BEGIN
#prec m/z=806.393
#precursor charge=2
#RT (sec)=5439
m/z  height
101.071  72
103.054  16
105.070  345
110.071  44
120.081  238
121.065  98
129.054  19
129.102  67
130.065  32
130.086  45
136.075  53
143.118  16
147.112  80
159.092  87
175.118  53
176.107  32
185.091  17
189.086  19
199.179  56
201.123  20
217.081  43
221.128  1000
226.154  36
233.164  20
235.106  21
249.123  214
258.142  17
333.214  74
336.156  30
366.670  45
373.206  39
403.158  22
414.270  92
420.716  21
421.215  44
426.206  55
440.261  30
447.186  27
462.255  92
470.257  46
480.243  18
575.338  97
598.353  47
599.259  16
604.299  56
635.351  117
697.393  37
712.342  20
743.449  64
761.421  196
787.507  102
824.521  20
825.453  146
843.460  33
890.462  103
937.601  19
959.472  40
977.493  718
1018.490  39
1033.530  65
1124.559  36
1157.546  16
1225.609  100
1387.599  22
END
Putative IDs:
1) EEKTFSEWLESVK 0.90
Molecular formula: C73H110N16O25; Residues whose order the peaks leave open: E1-K3, S11-V12
Peak identities: 147.112 y1; 333.214 y3; 462.255 y4; 575.338 y5; 761.421 y6; 890.462 y7; 977.493 y8; 1124.559 y9; 1225.609 y10; 129.102 y1-H2O; 130.086 y1-NH3; 959.472 y8-H2O; 480.243 y8-H2O 2+; 604.299 y10-H2O 2+; 336.156 internal-TFS; 403.158 internal-SEW; 120.081 immonium F; 159.092 immonium W

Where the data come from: The sample was obtained from Homo sapiens. The sample: extract: depleted plasma, basic reversed-phase peptide fraction; fraction: 2. Fragmentation = HCD.